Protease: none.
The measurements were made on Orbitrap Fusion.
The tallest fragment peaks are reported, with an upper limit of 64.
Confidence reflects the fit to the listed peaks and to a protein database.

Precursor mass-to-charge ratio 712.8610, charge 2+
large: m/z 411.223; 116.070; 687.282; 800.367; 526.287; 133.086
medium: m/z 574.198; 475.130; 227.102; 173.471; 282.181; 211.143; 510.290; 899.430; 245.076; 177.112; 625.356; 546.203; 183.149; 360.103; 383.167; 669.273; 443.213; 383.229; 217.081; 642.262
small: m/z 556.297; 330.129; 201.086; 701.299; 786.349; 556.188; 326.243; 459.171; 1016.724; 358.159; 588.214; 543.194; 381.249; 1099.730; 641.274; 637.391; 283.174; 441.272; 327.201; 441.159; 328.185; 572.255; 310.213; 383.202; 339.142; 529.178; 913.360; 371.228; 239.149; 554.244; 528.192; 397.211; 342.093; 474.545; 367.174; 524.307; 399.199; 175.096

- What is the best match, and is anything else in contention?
  DEDDVLLVPLAEP
Reliability: 0.99

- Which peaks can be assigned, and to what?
  411.223 [y4-H2O], 116.070 [y1], 687.282 [b6], 800.367 [b7], 526.287 [y5], 574.198 [b5], 475.130 [b4], 227.102 [y2-H2O], 282.181 [PLA internal], 211.143 [PL internal], 899.430 [b8], 245.076 [b2], 625.356 [y6], 546.203 [a5], 183.149 [PL-CO internal], 360.103 [b3], 669.273 [b6-H2O], 443.213 [DDVL internal], 217.081 [a2], 330.129 [DDV internal], 201.086 [AE internal], 556.188 [b5-H2O], 326.243 [VLL internal], 459.171 [EDDV internal], 381.249 [VPLA internal], 441.272 [DVLL internal], 328.185 [DVL internal], 310.213 [LVP internal], 342.093 [b3-H2O]

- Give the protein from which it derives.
  Low-density lipoprotein receptor-related protein 10 (LRP10, Q7Z4F1), residues 687 to 699.

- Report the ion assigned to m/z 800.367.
  Identity of m/z 800.367: b7 - the first 7 residues (DEDDVLL), charge 1+.

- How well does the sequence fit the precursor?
  The deviation from the calculated m/z of 712.8614 is -0.6 ppm.